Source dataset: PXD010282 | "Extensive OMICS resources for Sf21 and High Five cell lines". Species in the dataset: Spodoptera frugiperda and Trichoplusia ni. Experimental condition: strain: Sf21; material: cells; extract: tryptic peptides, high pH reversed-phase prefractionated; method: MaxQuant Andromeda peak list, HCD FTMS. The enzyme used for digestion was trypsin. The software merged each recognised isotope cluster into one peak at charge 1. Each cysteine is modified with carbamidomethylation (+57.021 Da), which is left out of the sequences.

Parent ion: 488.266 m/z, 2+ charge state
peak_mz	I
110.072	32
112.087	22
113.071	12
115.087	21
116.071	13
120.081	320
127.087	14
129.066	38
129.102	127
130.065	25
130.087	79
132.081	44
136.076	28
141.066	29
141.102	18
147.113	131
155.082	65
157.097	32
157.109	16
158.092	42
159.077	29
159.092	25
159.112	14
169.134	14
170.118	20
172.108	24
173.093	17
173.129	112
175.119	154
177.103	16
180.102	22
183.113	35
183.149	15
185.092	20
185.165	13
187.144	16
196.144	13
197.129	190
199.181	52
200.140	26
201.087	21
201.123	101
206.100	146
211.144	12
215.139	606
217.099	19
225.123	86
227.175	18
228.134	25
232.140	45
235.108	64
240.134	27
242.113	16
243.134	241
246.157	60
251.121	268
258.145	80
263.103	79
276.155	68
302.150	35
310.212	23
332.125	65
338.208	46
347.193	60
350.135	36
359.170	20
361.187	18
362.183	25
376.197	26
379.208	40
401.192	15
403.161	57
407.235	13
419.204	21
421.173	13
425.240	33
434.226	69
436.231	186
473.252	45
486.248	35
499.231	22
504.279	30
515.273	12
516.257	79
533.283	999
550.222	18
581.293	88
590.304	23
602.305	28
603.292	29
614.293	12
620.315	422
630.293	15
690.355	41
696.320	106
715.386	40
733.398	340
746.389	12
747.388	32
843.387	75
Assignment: ELLSPGFGR
How sure: 0.99
Other candidates: none
Theoretical neutral mass: 974.5185 Da | Order not shown by the fragments: E1-L2
Annotation:
  112.09 immonium R-NH3
  120.08 immonium F
  127.09 int. PG-CO
  155.08 int. PG
  157.10 int. SP-CO
  157.11 y1-H2O+
  158.09 y1-NH3+
  173.13 int. LS-CO
  175.12 y1+
  183.11 int. LS-H2O
  185.09 int. SP
  199.18 int. LL-CO
  201.12 int. LS
  215.14 a2+
  225.12 b2-H2O+
  227.18 int. LL
  232.14 y2+
  242.11 int. SPG
  243.13 b2+
  302.15 y6-NH3++
  338.21 b3-H2O+
  359.17 int. PGFG
  362.18 y3-NH3+
  379.21 y3+
  419.20 y4-NH3+
  425.24 b4-H2O+
  436.23 y4+
  516.26 y5-NH3+
  533.28 y5+
  602.31 y6-H2O+
  603.29 y6-NH3+
  620.32 y6+
  715.39 y7-H2O+
  733.40 y7+